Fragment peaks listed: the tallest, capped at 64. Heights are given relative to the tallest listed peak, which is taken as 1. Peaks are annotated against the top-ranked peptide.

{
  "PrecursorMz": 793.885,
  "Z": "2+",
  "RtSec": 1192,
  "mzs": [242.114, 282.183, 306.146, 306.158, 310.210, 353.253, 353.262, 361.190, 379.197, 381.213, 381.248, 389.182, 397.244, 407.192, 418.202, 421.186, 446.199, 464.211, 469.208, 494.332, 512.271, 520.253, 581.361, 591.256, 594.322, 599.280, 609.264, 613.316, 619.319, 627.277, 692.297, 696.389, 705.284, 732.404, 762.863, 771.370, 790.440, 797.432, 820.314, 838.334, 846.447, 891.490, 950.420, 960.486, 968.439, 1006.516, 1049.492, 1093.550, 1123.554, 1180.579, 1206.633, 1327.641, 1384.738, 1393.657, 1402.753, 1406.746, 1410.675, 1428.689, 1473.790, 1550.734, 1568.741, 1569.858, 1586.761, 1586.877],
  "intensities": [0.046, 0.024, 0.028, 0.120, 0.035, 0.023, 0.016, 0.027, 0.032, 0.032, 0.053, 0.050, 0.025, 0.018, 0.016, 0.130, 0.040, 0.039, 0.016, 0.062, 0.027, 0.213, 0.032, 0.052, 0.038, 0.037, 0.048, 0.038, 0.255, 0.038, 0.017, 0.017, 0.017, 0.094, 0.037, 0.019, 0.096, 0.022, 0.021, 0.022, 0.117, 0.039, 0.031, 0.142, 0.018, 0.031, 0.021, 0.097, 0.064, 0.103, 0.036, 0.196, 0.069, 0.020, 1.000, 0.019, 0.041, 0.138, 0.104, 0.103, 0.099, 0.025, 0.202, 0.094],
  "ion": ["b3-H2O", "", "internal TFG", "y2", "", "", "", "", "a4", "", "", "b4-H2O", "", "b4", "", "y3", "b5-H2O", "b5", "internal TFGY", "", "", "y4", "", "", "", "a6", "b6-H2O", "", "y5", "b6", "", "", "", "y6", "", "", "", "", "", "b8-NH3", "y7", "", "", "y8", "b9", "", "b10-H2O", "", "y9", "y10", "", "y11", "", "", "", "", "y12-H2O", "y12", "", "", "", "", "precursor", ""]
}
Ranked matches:
- GTTFGYNNLVVDMR | very high
Mods: none
Elemental formula: C69H107N19O22S
Matched intensity: 47%
Bond coverage: 11 of 13
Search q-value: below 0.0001
Probable co-eluting peptide: IAPVISDTPVNVSFK (2+), giving y3 381.213, b4 381.248, b5 494.332, b6 581.361, y5 594.322, b7 696.389, y7 790.440, b8 797.432, y8 891.490, y9 1006.516, y10 1093.550, y11 1206.633, y13 1402.753, y14 1473.790

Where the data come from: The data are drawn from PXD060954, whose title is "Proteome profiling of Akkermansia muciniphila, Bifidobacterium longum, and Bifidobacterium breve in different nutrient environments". The sample was prepared from Akkermansia muciniphila ATCC BAA-835. Cell pellets lysed in 8 M urea, reduced, FASP alkylation and trypsin digestion, C18 ZipTip desalting; nanoElute C18 (25 cm Aurora) separation on a timsTOF Pro in positive DDA-PASEF mode; spectral counting (NSAF) quantification. Conditions of this sample: strain: ATCC BAA-835; treatment: monoculture; medium: BHI base medium; material: cell pellet; time: 24 h. Digest: trypsin. Note that the instrument was timsTOF Pro.